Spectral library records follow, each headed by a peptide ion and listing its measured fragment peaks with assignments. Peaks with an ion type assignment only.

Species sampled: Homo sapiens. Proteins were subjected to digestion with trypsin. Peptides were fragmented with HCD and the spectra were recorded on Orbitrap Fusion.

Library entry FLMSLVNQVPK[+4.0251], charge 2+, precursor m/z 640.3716
120.081; 567 [immonium F]
219.079; 72 [int. MS]
233.164; 1000 [a2]
243.108; 109 [int. NQ]
248.191; 406 [y2]
261.160; 475 [b2]
342.176; 135 [int. VNQ]
347.257; 73 [y3]
392.201; 57 [b3]
441.242; 56 [int. VNQV]
479.226; 54 [b4]
589.363; 207 [y5]
688.426; 357 [y6]
801.509; 141 [y7]
888.544; 528 [y8]
1019.581; 568 [y9]
Match probability: 0.99

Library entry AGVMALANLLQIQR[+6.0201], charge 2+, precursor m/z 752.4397
181.139; 95 [y1]
228.134; 199 [b3]
299.170; 130 [int. LAN]
309.196; 116 [y2]
316.168; 49 [int. MAL]
359.174; 82 [b4]
402.216; 126 [a5]
412.254; 78 [int. LANL]
422.280; 146 [y3]
430.210; 151 [b5]
483.291; 47 [int. LQIQ]
533.314; 46 [y4-NH3]
543.294; 73 [b6]
550.340; 283 [y4]
614.333; 71 [b7]
663.423; 365 [y5]
711.352; 44 [b8-NH3]
776.510; 198 [y6]
841.455; 77 [b9]
890.551; 637 [y7]
936.524; 63 [b10-H2O]
944.565; 58 [y8-NH3]
961.589; 1000 [y8]
1057.648; 46 [y9-NH3]
1074.673; 636 [y9]
1145.704; 509 [y10]
1276.747; 160 [y11]
Match probability: 0.99